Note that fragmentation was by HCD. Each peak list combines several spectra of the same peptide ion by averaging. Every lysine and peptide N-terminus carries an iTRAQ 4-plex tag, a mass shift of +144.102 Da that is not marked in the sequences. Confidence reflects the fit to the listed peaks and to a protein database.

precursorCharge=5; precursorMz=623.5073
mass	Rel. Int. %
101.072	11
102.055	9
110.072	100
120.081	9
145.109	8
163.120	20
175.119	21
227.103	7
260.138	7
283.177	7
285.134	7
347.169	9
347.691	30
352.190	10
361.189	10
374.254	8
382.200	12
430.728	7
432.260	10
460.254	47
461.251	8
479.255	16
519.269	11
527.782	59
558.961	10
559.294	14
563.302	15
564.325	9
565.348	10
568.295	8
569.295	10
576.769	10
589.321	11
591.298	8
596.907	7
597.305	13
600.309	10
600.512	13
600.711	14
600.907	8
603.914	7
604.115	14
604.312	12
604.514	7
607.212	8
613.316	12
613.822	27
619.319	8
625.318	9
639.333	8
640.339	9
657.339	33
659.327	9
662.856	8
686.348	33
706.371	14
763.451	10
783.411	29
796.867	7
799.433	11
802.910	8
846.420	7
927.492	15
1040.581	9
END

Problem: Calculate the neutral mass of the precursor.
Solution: 3112.500 Da, i.e. (m/z − 1.00728) × 5.

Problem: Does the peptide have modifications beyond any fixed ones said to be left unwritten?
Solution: Yes. Reportable: phosphorylation on S21.

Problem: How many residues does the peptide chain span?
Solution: 26 residues long.

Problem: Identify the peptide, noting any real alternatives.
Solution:
* DSLPELQLHFSPGHSTAPPPS[+79.9663]PHRER, probability 95%

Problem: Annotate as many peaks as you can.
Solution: 110.072 [Imm-H], 527.782 [y9-H3PO4(2+)], 460.254 [b3], 657.339 [y12-H3PO4(2+)], 686.348 [b5], 347.691 [y5(2+)], 783.411 [b13(2+)], 613.822 [y11-H3PO4(2+)], 175.119 [y1], 479.255 [y8-H3PO4(2+)], 563.302 [y10-H3PO4(2+)], 927.492 [b7], 706.371 [b11(2+)], 604.115 [precursor-H3PO4(5+)+i], 382.200 [y6-H3PO4(2+)], 604.312 [precursor-H3PO4(5+)+2i], 799.433 [b6], 101.072 [Imm-Q], 589.321 [b9(2+)], 432.260 [a3], 576.769 [y9(2+)], 120.081 [Imm-F], 1040.581 [b8], 102.055 [Imm-E], 347.169 [b2], 662.856 [b10(2+)], 145.109 [tag ion], 568.295 [b14(3+)], 461.251 [b3+i], 802.910 [y15-H3PO4(2+)], 430.728 [y7-H3PO4(2+)], 260.138 [b1], 603.914 [precursor-H3PO4(5+)], 846.420 [y16-H3PO4(2+)], 285.134 [internal HF], 227.103 [internal PE], 604.514 [precursor-H3PO4(5+)+3i]